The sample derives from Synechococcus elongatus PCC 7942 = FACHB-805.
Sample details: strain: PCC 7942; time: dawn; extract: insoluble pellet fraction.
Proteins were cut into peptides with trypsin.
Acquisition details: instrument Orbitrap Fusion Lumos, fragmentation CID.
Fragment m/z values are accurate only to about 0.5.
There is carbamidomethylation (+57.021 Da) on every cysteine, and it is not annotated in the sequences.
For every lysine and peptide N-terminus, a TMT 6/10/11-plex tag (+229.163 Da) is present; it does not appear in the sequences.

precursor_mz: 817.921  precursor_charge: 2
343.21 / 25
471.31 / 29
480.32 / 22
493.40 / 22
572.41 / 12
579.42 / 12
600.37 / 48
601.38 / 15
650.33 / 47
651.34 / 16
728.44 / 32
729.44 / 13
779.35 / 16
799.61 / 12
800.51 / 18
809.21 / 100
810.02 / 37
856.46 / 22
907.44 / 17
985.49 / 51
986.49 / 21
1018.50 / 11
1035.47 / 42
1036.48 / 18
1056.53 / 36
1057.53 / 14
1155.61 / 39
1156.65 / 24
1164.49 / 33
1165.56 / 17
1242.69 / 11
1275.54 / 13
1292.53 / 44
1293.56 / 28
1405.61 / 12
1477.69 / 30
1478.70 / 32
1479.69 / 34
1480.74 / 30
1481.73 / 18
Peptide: LQEQQEAVSSMR [99%]
Mods: only the fixed ones; Calculated monoisotopic mass: 1633.8297 Da; Matched intensity: 77%; Backbone bonds with an ion: 9 of 11; From protein: Peptide chain release factor 1 (prfA, Q31L36); Residues: 287-298; Taxon: Synechococcus elongatus; Measured neutral mass: 1633.827 Da
Annotated peaks: 480.32 (y4), 579.42 (y5), 650.33 (y6), 779.35 (y7), 907.44 (y8), 1035.47 (y9), 1164.49 (y10), 1292.53 (y11), 343.21 (b1), 471.31 (b2), 600.37 (b3), 728.44 (b4), 856.46 (b5), 985.49 (b6), 1056.53 (b7), 1155.61 (b8), 1242.69 (b9), 1018.50 (y9-NH3), 1275.54 (y11-NH3), 572.41 (a3), 809.21 (parent-H2O++), 601.38 (b3 13C), 651.34 (y6 13C), 729.44 (b4 13C), 986.49 (b6 13C), 1036.48 (y9 13C), 1057.53 (b7 13C), 1156.65 (b8 13C), 1165.56 (y10 13C), 1293.56 (y11 13C)